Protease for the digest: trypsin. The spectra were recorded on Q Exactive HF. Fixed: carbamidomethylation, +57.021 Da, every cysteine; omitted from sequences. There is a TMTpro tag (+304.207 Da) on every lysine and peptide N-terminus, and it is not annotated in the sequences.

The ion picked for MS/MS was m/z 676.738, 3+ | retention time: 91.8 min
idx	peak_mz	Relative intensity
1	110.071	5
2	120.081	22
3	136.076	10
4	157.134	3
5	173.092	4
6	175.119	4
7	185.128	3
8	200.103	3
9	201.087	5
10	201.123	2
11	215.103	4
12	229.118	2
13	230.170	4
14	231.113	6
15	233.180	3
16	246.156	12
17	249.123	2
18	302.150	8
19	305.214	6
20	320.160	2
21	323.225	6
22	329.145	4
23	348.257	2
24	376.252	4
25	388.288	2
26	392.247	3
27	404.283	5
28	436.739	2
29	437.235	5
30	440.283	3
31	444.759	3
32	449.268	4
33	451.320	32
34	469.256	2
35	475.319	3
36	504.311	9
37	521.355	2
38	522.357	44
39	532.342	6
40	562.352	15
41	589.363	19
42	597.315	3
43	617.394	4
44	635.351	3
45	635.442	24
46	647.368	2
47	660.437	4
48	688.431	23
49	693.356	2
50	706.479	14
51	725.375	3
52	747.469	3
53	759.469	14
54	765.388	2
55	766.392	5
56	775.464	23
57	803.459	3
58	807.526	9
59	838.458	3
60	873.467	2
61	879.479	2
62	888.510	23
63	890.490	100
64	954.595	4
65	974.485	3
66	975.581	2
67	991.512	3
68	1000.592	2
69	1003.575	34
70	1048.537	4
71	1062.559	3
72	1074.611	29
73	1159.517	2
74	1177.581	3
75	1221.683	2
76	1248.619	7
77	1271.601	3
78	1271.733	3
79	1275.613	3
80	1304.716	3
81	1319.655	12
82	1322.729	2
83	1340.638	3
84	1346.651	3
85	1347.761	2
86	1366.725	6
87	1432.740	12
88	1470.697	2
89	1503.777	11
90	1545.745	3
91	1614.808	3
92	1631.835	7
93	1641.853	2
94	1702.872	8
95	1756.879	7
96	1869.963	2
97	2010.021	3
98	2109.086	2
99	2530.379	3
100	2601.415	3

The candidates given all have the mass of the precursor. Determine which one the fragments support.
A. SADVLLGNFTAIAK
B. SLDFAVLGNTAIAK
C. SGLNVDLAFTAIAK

C, i.e. SGLNVDLAFTAIAK.

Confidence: high
Labelled peaks: 451.320 is y1 +K; 522.357 is y2 +A; 635.442 is y3 +I; 706.479 is y4 +A; 807.526 is y5 +T; 954.595 is y6 +F; 392.247 is b1 +S; 449.268 is b2 +G; 562.352 is b3 +L; 775.464 is b5 +NV; 890.490 is b6 +D; 1003.575 is b7 +L; 1074.611 is b8 +A; 1221.683 is b9 +F; 1322.729 is b10 +T; 504.311 is y7-H2O^2; 873.467 is b6-NH3; 1304.716 is b10-H2O; 747.469 is a5; 975.581 is a7; 157.134 is internal LA-CO; 173.092 is internal TA; 185.128 is internal LA; 201.123 is internal DL-CO; 215.103 is internal VD; 229.118 is internal DL; 231.113 is internal FT-H2O; 249.123 is internal FT; 302.150 is internal AFT-H2O; 320.160 is internal AFT; 329.145 is internal NVD; 120.081 is imm. F; 305.214 is intact tag